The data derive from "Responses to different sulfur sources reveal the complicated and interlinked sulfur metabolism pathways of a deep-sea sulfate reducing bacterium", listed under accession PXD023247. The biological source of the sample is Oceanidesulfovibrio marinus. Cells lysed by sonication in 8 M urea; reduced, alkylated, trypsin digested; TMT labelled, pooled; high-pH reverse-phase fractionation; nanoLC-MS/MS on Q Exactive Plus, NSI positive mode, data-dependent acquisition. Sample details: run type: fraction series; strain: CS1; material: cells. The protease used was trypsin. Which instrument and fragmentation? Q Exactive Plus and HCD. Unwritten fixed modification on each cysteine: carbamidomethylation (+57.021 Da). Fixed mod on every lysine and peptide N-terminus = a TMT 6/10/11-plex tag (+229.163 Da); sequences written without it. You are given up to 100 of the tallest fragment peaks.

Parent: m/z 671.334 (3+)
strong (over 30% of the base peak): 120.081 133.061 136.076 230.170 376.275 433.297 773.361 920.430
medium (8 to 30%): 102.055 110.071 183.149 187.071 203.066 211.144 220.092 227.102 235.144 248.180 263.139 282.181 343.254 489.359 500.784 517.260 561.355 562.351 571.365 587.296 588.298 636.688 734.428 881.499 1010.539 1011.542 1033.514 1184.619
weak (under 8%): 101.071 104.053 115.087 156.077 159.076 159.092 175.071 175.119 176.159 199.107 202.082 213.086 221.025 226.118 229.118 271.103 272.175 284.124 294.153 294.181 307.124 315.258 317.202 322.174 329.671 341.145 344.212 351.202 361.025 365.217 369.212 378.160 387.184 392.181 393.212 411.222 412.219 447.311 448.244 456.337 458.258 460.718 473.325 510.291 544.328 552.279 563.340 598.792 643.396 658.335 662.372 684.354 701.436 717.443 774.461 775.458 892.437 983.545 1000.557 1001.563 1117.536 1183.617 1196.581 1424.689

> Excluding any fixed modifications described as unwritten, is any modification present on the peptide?
Negative.

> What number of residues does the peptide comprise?
It has 16 residues.

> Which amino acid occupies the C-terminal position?
N (asparagine).

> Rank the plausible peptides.
1. NNEADFIYVEPLASSN [99%]

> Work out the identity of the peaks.
102.055: Imm-E, 120.081: Imm-F, 133.061: y1, 136.076: Imm-Y, 159.076: int AS, 175.071: int SS, 183.149: int PL-CO, 187.071: int AD, 199.107: int EP-CO, 202.082: y2-H2O, 203.066: y2-NH3, 211.144: int PL, 220.092: y2, 227.102: int EP, 229.118: int VE, 230.170: cleaved tag, 235.144: int YV-CO, 263.139: int YV, 282.181: int PLA, 307.124: y3, 344.212: b1, 369.212: int PLAS, 378.160: y4, 392.181: int YVE, 411.222: int EPLA, 458.258: b2, 587.296: b3, 588.298: y6, 658.335: b4, 773.361: b5, 892.437: a6, 920.430: b6, 1033.514: b7, 1196.581: b8, 1424.689: b10

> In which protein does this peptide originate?
Ferrous iron transport protein A (DQK91_19655, A0A6P1ZES1), residues 68 to 83.

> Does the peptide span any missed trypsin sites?
There are none.

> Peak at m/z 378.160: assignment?
Peak at m/z 378.160, assigned y4: the last 4 residues (ASSN), charge 1+.